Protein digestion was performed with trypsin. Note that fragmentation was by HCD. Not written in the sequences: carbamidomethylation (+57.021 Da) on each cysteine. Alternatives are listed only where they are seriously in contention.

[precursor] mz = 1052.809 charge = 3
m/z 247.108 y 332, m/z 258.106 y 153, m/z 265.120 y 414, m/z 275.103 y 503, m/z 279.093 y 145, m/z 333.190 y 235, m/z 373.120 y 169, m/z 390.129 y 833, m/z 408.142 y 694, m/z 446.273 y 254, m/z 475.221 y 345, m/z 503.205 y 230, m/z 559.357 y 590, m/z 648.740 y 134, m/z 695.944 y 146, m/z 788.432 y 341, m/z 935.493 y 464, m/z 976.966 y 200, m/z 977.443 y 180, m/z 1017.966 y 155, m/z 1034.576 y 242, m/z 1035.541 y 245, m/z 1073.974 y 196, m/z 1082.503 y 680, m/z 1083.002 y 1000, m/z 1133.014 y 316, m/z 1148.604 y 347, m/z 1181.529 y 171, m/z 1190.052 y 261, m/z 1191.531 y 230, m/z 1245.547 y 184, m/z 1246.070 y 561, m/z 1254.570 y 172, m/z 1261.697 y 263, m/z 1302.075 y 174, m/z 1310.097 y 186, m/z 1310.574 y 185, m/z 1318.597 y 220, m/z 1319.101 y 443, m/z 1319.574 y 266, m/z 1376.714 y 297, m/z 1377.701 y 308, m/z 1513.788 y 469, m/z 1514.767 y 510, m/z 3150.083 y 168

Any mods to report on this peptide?
No, there is none to report.

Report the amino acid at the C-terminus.
Arginine, i.e. R.

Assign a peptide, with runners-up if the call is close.
1. EYDIEQNTPDCMFHDLNVFNDILSAR, probability 99%

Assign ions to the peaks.
333.190 y3 | 446.273 y4 | 559.357 y5 | 788.432 y7 | 935.493 y8 | 1034.576 y9 | 1148.604 y10 | 1261.697 y11 | 1376.714 y12 | 1513.788 y13 | 1082.503 y18^2+ | 1133.014 y19^2+ | 1190.052 y20^2+ | 1318.597 y22^2+ | 408.142 b3 | 1073.974 y18-NH3^2+ | 1181.529 y20-NH3^2+ | 1245.547 y21-NH3^2+ | 1310.097 y22-NH3^2+ | 275.103 b2-H2O | 390.129 b3-H2O | 503.205 b4-H2O | 265.120 a2 | 373.120 internal-PDC | 1083.002 y18^2+ M+1 | 1319.101 y22^2+ M+1

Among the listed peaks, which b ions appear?
b3.

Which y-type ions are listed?
y3, y4, y5, y7, y8, y9, y10, y11, y12, y13, y18, y19, y20 and y22.

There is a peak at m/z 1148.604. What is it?
m/z 1148.604: y10, the last 10 residues (NVFNDILSAR), charge 1+.

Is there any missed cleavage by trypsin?
There are none.